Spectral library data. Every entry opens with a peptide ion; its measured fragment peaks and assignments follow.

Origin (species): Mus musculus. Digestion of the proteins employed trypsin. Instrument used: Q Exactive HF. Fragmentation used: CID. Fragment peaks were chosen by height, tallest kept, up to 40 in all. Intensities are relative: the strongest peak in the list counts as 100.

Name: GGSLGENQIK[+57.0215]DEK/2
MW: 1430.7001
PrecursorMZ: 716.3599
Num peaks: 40
258.15 2 y(2)-H2O
276.15 5 y(2)
297.16 5 b(4)-H2O
315.16 4 b(4)
372.16 2
384.19 2
391.18 11 y(3)
473.23 4
541.26 5
558.28 4 y(4)-H2O
576.30 21 y(4)
611.27 3
630.30 4
638.31 2
659.34 5 y(11)²⁺
659.83 7 y(11)²⁺ isotope
688.38 16
707.35 7 precursor-H2O²⁺
707.86 3
726.31 2 b(8)-NH3
743.33 2 b(8)
817.44 10 y(6)
838.41 3 b(9)-H2O
842.40 3
856.41 4 b(9)
913.46 3 y(7)-H2O
931.48 13 y(7)
1041.53 4 b(10)
1060.53 8 y(8)
1100.51 3 y(9)-NH3
1117.55 33 y(9)
1156.57 3 b(11)
1157.56 3 b(11) isotope
1230.63 13 y(10)
1386.69 8
1395.69 4
1414.68 24
1431.71 100 precursor
3716.34 3
5000.00 5
Estimated confidence: 0.90